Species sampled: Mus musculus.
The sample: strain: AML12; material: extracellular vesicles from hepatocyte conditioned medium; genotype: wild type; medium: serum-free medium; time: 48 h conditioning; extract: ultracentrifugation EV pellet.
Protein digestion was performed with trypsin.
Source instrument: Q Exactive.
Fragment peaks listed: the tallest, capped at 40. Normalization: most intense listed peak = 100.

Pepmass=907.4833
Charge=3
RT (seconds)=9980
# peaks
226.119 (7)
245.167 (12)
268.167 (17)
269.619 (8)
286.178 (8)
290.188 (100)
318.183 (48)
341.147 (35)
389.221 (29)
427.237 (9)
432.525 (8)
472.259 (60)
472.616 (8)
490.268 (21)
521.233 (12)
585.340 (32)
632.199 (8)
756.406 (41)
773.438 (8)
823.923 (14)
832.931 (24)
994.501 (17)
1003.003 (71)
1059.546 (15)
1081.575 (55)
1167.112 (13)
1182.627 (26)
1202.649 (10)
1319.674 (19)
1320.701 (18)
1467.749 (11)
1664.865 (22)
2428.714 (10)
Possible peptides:
* [+57.0215]-LFATLLPQDPTFHTPLDLYAYAR | 0.40
Neutral mass: 2719.428 Da
Peak assignments: 226.119 = internal-PQ; 268.167 = internal-ATL-H2O; 286.178 = internal-ATL; 290.188 = a2; 318.183 = b2; 341.147 = internal-PQD; 389.221 = b3; 472.259 = b4-H2O; 490.268 = b4; 585.340 = b5-H2O; 756.406 = y6; 823.923 = y14-H2O++; 832.931 = y14++; 994.501 = y17-NH3++; 1003.003 = y17++; 1059.546 = y18++; 1081.575 = y9; 1182.627 = y10; 1319.674 = y11; 1664.865 = y14